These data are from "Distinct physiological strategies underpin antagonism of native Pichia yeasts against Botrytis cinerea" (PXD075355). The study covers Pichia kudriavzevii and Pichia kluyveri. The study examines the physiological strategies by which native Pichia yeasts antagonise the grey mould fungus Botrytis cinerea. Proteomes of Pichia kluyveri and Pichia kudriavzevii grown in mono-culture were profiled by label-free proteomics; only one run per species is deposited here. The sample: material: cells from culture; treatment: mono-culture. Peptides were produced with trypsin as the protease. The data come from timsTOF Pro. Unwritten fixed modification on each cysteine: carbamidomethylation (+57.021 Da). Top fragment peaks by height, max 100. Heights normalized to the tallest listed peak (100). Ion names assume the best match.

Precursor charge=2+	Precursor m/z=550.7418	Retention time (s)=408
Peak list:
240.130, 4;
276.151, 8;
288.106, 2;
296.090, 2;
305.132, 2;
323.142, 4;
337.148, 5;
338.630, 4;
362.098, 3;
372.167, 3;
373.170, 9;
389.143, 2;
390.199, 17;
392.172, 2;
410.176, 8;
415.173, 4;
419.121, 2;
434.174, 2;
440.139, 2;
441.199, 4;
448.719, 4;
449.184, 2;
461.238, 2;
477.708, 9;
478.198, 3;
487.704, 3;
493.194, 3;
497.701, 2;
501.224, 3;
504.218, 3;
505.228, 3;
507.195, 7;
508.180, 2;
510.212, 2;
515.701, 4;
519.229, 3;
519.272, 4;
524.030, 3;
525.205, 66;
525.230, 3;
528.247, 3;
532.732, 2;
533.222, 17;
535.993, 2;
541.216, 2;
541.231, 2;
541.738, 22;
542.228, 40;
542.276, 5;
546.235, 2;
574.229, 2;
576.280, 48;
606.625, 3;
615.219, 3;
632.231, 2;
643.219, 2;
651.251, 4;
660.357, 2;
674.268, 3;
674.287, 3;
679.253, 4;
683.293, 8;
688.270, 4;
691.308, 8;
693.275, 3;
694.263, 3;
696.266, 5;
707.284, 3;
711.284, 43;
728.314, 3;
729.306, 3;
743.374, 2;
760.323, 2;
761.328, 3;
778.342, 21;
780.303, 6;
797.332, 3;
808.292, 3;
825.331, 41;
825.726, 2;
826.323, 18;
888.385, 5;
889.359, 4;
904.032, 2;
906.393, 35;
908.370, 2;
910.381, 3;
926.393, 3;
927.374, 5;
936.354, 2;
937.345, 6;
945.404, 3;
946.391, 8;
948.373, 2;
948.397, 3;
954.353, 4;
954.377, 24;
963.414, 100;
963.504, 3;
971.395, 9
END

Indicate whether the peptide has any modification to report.
No, none.

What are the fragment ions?
  276.151 y2 +EK
  390.199 y3 +N
  576.280 y4 +W
  691.308 y5 +D
  778.342 y6 +S
  906.393 y7 +Q
  963.414 y8 +G
  323.142 b3 +HGQ
  410.176 b4 +S
  525.205 b5 +D
  711.284 b6 +W
  825.331 b7 +N
  954.377 b8 +E
  373.170 y3-17
  674.287 y5-17
  337.148 y5-18^2+
  760.323 y6-18
  888.385 y7-18
  889.359 y7-17
  945.404 y8-18
  946.391 y8-17
  305.132 b3-18
  392.172 b4-18
  507.195 b5-18
  508.180 b5-17
  693.275 b6-18
  694.263 b6-17
  808.292 b7-17
  936.354 b8-18
  937.345 b8-17
  683.293 a6
  797.332 a7
  541.738 prec-18^2+
  542.228 prec-17^2+
  389.143 SDW internal

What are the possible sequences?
{"HGQSDWNEK": "near certain"}

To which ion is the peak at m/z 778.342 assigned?
The signal at m/z 778.342 corresponds to y6, namely the last 6 residues (SDWNEK), charge 1+.